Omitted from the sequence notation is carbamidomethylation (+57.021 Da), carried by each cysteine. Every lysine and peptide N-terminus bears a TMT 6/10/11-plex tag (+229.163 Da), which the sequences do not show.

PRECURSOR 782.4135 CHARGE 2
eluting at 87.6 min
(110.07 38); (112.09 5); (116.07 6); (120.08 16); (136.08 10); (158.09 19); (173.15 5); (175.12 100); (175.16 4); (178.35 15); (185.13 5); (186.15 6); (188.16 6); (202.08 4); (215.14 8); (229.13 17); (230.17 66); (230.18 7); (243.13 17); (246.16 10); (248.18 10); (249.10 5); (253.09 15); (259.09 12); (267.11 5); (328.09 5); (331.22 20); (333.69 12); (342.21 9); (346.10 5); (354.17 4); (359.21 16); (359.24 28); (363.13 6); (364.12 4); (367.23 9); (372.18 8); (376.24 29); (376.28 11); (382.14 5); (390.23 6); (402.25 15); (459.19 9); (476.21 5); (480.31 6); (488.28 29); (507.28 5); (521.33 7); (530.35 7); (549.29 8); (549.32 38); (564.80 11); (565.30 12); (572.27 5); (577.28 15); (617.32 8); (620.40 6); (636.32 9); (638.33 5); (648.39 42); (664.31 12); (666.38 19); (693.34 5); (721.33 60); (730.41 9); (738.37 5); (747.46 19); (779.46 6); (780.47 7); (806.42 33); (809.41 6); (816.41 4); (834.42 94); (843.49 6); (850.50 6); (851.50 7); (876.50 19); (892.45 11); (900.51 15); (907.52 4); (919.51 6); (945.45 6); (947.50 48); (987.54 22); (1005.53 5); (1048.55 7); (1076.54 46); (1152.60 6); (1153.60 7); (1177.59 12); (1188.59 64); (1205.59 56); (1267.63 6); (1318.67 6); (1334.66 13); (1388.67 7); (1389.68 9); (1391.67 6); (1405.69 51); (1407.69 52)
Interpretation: EW[+31.9898]SGLLEELAR (0.90)
Mods: dioxidation on W2
Chemical formula: C66[13C]4H111N16[15N]O23
Calculated monoisotopic mass: 1562.8143 Da
Matched intensity: 58%
Bond coverage: 10 of 10
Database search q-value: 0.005
Ion assignments: immonium R-NH3 = 112.09; y1-NH3 = 158.09; y1 = 175.12; internal LA = 185.13; internal LE-CO = 215.14; y2-NH3 = 229.13; tag ion = 230.17; internal LE = 243.13; y2 = 246.16; internal EE = 259.09; a1 = 331.22; y3-NH3 = 342.21; internal LEE-H2O = 354.17; b1 = 359.21; y3 = 359.24; internal W[+31.9898]SG = 363.13; internal LEE = 372.18; internal W[+31.9898]SGL = 476.21; y4 = 488.28; a2 = 549.29; b2 = 577.28; y5 = 617.32; a3 = 636.32; b3 = 664.31; a4 = 693.34; b4 = 721.33; y6 = 730.41; a5 = 806.42; b5-H2O = 816.41; b5 = 834.42; y7 = 843.49; y8 = 900.51; a6 = 919.51; b6 = 947.50; y9 = 987.54; a7 = 1048.55; b7 = 1076.54; a8 = 1177.59; y10-NH3 = 1188.59; b8 = 1205.59; b9 = 1318.67

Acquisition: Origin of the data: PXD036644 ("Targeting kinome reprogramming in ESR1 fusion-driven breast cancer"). Species listed for the study: Homo sapiens and Mus musculus. The enzyme used for digestion was trypsin. MS2 spectra: HCD, acquired on LTQ Orbitrap.